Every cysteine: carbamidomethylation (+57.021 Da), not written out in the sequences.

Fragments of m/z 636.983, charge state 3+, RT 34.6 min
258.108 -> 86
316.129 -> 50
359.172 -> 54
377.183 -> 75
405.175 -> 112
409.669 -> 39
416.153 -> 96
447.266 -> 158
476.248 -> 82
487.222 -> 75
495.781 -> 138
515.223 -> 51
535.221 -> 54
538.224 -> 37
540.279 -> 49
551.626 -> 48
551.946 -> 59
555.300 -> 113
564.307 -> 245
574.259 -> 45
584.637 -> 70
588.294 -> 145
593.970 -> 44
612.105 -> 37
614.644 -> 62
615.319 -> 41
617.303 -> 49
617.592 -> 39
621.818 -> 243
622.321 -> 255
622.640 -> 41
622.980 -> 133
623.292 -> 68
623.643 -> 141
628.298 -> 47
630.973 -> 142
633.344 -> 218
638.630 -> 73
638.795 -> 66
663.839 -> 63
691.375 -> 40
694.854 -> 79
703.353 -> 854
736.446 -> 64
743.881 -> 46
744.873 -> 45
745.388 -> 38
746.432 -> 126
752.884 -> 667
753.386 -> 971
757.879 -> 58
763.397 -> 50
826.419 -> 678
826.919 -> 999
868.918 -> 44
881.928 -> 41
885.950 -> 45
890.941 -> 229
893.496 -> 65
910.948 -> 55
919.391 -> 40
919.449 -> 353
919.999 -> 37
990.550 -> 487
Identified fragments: y13++ isotope 826.919, y12++ isotope 753.386, y11++ 703.353, y13++ 826.419, y12++ 752.884, y8 990.550, y15++ 919.449, y10++ isotope 622.321, y9++ 564.307, y10++ 621.818, y14++ 890.941, y5 633.344, y4 447.266, p-H2O+++ 630.973, y8++ 495.781, y6 746.432, y9-H2O++ 555.300, b4 405.175, int YDH 416.153, b3 258.108, a4 377.183, b11++ 638.795, y7 893.496, y15-NH3++ 910.948, int VYDH 515.223, y12-H2O++ 743.881, y14-H2O++ 881.928, b8 919.391
Suggested sequence: AGEFVYDHPFLWGSKR 99%
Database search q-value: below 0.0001 | Observed mass: 1907.927 Da | Residues whose order the peaks leave open: G13-R16

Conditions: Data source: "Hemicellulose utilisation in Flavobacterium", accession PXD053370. Source species: Flavobacterium sp. F52. The sample: strain: DSM2064 (UW101); material: whole cells; medium: minimal A medium with glucose. The digesting enzyme was trypsin. The mass spectrometer was Orbitrap Fusion.